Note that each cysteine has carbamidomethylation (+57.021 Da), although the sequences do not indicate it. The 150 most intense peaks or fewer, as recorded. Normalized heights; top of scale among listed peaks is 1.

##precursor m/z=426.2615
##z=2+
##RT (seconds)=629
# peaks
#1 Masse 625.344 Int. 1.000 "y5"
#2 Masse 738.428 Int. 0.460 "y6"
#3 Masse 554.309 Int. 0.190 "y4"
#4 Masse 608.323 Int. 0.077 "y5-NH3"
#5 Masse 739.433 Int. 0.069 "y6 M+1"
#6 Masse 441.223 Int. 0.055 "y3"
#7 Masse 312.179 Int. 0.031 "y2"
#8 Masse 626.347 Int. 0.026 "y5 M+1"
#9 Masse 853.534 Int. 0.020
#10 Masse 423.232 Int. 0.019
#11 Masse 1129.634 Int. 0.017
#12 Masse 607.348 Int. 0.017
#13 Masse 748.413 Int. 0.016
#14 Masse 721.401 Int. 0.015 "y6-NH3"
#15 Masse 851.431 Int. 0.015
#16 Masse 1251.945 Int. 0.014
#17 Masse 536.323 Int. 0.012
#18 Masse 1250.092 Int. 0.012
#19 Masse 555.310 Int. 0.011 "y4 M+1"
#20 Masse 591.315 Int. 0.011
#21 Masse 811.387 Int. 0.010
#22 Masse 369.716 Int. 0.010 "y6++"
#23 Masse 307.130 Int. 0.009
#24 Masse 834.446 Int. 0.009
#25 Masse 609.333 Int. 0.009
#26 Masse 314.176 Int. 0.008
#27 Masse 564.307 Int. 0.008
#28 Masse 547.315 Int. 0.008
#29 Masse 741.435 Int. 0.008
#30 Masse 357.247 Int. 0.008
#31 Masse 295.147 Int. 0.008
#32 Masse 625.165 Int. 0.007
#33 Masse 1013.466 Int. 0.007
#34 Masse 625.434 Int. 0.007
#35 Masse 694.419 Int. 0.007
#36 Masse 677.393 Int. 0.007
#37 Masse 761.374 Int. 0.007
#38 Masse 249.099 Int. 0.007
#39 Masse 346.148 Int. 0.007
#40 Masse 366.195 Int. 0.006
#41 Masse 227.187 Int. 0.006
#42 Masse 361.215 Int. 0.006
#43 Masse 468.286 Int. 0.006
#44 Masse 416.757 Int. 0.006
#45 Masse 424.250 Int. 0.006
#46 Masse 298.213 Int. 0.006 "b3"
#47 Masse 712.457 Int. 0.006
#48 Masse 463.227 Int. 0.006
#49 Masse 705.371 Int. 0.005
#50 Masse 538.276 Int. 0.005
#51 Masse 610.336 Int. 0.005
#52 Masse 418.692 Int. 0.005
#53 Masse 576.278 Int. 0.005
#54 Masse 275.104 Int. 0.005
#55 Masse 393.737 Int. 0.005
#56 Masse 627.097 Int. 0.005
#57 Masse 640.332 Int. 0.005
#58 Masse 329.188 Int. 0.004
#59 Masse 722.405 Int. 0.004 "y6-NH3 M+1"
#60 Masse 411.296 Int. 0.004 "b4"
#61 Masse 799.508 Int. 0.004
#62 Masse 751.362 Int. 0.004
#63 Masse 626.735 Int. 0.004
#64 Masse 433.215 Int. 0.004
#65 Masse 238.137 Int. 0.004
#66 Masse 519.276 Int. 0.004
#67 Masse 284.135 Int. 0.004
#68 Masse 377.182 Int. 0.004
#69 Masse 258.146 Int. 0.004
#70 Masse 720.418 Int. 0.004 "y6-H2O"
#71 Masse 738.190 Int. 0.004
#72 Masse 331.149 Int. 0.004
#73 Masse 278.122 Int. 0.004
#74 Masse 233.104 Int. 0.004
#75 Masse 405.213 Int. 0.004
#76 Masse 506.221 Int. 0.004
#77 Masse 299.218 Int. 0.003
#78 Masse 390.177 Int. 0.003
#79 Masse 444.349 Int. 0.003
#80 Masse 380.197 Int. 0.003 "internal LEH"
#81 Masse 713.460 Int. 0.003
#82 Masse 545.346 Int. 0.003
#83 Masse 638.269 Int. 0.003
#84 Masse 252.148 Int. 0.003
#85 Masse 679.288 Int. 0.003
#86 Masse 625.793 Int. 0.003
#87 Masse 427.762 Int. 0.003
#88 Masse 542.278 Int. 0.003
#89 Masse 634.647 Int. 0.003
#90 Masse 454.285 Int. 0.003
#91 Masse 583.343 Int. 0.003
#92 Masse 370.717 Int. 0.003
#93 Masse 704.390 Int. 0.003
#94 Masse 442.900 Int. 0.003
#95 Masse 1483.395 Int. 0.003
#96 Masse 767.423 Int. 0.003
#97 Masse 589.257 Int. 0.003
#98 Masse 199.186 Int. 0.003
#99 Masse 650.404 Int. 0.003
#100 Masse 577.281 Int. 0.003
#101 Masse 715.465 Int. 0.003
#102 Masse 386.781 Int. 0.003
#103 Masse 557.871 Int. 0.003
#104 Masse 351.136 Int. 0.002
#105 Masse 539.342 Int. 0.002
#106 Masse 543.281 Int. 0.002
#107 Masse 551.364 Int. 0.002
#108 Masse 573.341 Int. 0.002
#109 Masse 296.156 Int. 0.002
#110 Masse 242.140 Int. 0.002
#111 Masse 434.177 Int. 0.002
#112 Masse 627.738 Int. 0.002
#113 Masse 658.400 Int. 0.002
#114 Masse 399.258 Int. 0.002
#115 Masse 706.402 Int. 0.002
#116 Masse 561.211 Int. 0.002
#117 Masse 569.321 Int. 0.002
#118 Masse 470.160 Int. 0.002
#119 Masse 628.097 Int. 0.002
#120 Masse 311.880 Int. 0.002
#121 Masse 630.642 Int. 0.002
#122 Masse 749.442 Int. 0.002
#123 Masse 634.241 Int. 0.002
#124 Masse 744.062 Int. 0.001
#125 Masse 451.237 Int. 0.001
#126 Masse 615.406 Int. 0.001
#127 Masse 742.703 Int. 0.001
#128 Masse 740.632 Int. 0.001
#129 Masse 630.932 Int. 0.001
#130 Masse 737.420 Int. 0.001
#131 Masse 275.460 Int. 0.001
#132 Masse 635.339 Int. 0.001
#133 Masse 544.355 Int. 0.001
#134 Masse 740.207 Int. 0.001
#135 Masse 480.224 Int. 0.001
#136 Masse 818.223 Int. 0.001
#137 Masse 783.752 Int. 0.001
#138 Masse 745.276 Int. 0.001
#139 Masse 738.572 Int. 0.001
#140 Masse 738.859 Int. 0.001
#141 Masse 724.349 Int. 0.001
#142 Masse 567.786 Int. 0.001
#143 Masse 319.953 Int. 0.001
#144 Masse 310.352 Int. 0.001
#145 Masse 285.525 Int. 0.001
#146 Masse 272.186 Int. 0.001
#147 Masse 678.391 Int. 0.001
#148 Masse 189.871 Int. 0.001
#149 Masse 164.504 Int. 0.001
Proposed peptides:
#1 ILALEHR, weak
#2 LLALEHR, weak

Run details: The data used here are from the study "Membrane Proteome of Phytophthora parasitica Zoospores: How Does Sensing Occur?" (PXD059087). The sample under study is from Phytophthora nicotianae. Sample conditions: material: zoospore flagella membrane fraction; time: zoospore stage; medium: V8 liquid medium, then 2% water agar for 7 days, zoospores released in water; extract: membrane-enriched (Mem-PER), SDS-PAGE gel band in-gel tryptic digest. Digestion: trypsin. Measurements were performed with timsTOF Pro as the instrument.